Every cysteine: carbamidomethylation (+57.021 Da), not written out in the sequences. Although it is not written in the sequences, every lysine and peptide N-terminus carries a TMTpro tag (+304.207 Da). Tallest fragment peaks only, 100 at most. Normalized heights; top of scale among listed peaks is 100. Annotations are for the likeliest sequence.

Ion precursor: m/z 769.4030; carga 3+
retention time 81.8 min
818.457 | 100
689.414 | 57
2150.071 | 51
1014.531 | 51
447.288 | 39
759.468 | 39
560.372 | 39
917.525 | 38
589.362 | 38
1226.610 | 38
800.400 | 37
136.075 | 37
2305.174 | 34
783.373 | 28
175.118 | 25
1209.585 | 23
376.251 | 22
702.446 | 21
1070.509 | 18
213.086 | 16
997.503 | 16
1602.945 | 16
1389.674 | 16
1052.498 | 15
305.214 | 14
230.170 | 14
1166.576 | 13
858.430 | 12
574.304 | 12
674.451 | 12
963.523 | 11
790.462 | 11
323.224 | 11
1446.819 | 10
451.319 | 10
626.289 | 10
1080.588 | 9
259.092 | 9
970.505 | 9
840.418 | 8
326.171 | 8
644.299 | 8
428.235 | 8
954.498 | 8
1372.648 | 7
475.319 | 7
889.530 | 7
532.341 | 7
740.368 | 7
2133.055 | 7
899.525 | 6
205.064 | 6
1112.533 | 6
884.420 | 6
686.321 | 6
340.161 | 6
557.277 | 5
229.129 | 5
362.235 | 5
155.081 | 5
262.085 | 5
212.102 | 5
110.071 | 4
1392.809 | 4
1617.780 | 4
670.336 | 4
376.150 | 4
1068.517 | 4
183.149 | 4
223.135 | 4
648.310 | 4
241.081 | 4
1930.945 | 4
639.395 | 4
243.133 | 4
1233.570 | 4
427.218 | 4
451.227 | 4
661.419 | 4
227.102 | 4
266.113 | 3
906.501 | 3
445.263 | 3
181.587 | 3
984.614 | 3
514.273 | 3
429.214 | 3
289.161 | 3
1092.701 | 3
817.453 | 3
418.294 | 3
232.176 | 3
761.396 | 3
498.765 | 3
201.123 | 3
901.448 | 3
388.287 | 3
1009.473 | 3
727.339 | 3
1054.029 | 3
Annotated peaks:
m/z 175.118: y1
m/z 445.263: y3
m/z 223.135: y3^2
m/z 574.304: y4
m/z 800.400: y6
m/z 901.448: y7
m/z 451.227: y7^2
m/z 1014.531: y8
m/z 1226.610: y10
m/z 1389.674: y11
m/z 1617.780: y13
m/z 1930.945: y16
m/z 376.251: b1
m/z 447.288: b2
m/z 560.372: b3
m/z 689.414: b4
m/z 818.457: b5
m/z 917.525: b6
m/z 1080.588: b7
m/z 428.235: y3-NH3
m/z 557.277: y4-NH3
m/z 686.321: y5-NH3
m/z 783.373: y6-NH3
m/z 884.420: y7-NH3
m/z 997.503: y8-NH3
m/z 498.765: y8-H2O^2
m/z 1112.533: y9-NH3
m/z 1209.585: y10-NH3
m/z 1372.648: y11-NH3
m/z 661.419: a4
m/z 790.462: a5
m/z 889.530: a6
m/z 213.086: internal PD
m/z 227.102: internal PE
m/z 241.081: internal EE-H2O
m/z 243.133: internal LE
m/z 259.092: internal EE
m/z 326.171: internal PDL
m/z 376.150: internal YPD
m/z 427.218: internal PDLT
m/z 626.289: internal PEENR
m/z 136.075: immonium Y
m/z 305.214: whole tag
Proposed peptide: AALEEVYPDLTPEENRR
Probability correct: 0.99
Competing matches: -
Molecular formula: C94[13C]7H161N25[15N]2O34
Error: -0.1 ppm
Matched intensity: 59%
Bond coverage: 13 of 16
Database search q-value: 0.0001
Taxon: Mus musculus
Neutral mass: 2305.187 Da

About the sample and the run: Source organism: Mus musculus. Recorded for this sample: material: chondrocytes; extract: total protein (unenriched); fraction: 04. The proteins were cleaved with trypsin. Tandem mass spectra were obtained on Orbitrap Fusion Lumos.